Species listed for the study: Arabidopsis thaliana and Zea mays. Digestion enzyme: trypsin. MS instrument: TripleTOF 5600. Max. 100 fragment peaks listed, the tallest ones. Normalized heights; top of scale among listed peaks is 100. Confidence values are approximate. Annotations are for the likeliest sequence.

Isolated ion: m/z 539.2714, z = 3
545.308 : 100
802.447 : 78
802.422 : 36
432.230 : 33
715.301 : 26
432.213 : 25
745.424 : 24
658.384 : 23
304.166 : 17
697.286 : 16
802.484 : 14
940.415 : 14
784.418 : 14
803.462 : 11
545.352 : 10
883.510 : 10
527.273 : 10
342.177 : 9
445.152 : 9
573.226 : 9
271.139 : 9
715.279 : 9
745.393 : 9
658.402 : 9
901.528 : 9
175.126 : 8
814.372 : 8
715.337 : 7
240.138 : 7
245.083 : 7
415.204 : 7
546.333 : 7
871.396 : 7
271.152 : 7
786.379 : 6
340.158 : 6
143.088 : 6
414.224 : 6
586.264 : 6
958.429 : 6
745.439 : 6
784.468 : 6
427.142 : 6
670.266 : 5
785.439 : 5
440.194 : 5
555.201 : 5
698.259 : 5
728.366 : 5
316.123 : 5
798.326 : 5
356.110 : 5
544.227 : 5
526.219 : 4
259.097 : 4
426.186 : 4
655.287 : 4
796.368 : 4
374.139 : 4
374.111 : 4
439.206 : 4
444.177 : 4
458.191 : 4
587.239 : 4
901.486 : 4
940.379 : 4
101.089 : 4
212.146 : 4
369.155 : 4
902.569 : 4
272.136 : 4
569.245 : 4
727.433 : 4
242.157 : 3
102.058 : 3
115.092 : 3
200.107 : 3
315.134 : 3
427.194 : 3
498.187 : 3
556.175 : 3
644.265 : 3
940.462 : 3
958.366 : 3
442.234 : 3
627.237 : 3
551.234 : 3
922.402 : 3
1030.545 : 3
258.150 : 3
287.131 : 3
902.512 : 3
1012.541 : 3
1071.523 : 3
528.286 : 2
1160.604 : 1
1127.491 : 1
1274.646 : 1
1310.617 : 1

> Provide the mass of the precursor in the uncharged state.
The expression (m/z − 1.00728) × 3 evaluates to 1614.792 Da.

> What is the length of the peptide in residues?
The peptide has 15 residues.

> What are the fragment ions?
| m/z | ion |
|---|---|
| 175.126 | y1 |
| 304.166 | y2 |
| 432.213 | y3 |
| 545.308 | y4 |
| 658.384 | y5 |
| 745.424 | y6 |
| 802.447 | y7 |
| 901.528 | y8 |
| 1030.545 | y9 |
| 1274.646 | y11 |
| 143.088 | b2 |
| 271.139 | b3 |
| 342.177 | b4 |
| 586.264 | b6 |
| 715.279 | b7 |
| 814.372 | b8 |
| 871.396 | b9 |
| 958.429 | b10 |
| 1071.523 | b11 |
| 287.131 | y2-17 |
| 414.224 | y3-18 |
| 415.204 | y3-17 |
| 527.273 | y4-18 |
| 528.286 | y4-17 |
| 727.433 | y6-18 |
| 728.366 | y6-17 |
| 784.418 | y7-18 |
| 785.439 | y7-17 |
| 883.510 | y8-18 |
| 1012.541 | y9-18 |
| 439.206 | b5-18 |
| 440.194 | b5-17 |
| 569.245 | b6-17 |
| 697.286 | b7-18 |
| 698.259 | b7-17 |
| 796.368 | b8-18 |
| 940.415 | b10-18 |
| 115.092 | a2 |
| 786.379 | a8 |
| 200.107 | internal AQ |
| 240.138 | internal GSL-18 |
| 245.083 | internal DE |
| 258.150 | internal GSL |
| 259.097 | internal EE |
| 315.134 | internal QAD |
| 444.177 | internal QADE |
| 102.058 | imm. E |
| 803.462 | y7 isotope |

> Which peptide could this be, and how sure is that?
1) AAQADEEVGSLLQER	near certain, 99%

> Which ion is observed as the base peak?
That peak, m/z 545.308, is y4: the last 4 residues (LQER), charge 1+.

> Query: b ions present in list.
b2, b3, b4, b6, b7, b8, b9, b10 and b11.

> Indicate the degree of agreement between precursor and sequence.
Theory gives m/z 539.2689; the error is then +4.6 ppm.

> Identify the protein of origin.
Putative sugar phosphate/phosphate translocator (At5g25400_1, A0A3L6DPI4, Zea mays), residues 331 to 345.